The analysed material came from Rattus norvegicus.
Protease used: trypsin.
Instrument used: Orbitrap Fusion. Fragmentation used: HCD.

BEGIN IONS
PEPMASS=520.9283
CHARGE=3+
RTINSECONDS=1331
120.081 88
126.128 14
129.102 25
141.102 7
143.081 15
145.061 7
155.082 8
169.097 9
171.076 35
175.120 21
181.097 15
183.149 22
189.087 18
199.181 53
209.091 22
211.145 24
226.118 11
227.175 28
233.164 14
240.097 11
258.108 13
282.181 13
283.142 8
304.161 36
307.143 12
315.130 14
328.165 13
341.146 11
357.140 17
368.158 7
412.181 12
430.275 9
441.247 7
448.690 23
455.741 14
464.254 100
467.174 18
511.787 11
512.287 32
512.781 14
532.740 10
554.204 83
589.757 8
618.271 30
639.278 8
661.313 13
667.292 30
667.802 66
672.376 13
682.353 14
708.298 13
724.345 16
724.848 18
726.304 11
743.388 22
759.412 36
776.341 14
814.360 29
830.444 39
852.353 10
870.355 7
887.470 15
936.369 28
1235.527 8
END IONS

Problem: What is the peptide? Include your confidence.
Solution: {"ILVGNKC[Carbamidomethyl]DLEDER": 0.99}

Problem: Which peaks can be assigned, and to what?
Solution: 175.120 (y1), 304.161 (y2), 661.313 (y5), 776.341 (y6), 936.369 (y7), 532.740 (y8++), 589.757 (y9++), 1235.527 (y10), 618.271 (y10++), 667.802 (y11++), 724.345 (y12++), 227.175 (b2), 199.181 (a2), 724.848 (y12++ 13C)

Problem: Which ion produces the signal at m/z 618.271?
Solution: Ion: y10++. m/z: 618.271. Corresponds to the last 10 residues (GNKCDLEDER), charge 2+.